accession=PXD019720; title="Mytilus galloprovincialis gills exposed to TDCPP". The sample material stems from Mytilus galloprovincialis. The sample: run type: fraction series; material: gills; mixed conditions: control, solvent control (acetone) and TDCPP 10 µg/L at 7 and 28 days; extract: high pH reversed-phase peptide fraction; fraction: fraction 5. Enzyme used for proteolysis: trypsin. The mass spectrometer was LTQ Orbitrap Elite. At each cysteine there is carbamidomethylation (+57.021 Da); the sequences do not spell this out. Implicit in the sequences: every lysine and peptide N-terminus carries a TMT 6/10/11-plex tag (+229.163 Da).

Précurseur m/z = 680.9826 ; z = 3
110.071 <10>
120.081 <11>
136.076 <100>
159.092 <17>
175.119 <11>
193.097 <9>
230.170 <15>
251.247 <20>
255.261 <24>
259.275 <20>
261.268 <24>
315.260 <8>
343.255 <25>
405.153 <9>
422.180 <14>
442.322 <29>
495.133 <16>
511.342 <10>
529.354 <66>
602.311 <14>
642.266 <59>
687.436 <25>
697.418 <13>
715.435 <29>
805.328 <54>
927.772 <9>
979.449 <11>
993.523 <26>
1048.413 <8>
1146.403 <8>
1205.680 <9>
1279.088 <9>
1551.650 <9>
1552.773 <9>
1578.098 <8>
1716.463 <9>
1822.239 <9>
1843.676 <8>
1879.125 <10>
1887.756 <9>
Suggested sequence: LVSWYDNEYGYSCR
Confidence: 0.99
Lower-ranked matches: none close
Calculated monoisotopic mass: 2039.9250 Da; Error: +0.5 ppm; Explained intensity: 66%; Bonds covered: 9 of 13; Protein's organism: Mytilus galloprovincialis; Measured neutral mass: 2039.926 Da; Residues the ladder does not order: Y5-D6, N7-E8, G10-Y11, S12-C13
Peak labels:
y(1)	175.119
y(3)	422.180
y(5)	642.266
y(6)	805.328
y(8)	1048.413
b(1)	343.255
b(2)	442.322
b(3)	529.354
b(4)	715.435
b(6)	993.523
y(3)-NH3	405.153
b(3)-H2O	511.342
b(4)-H2O	697.418
a(1)	315.260
a(4)	687.436
immonium Y	136.076
immonium W	159.092
cleaved tag	230.170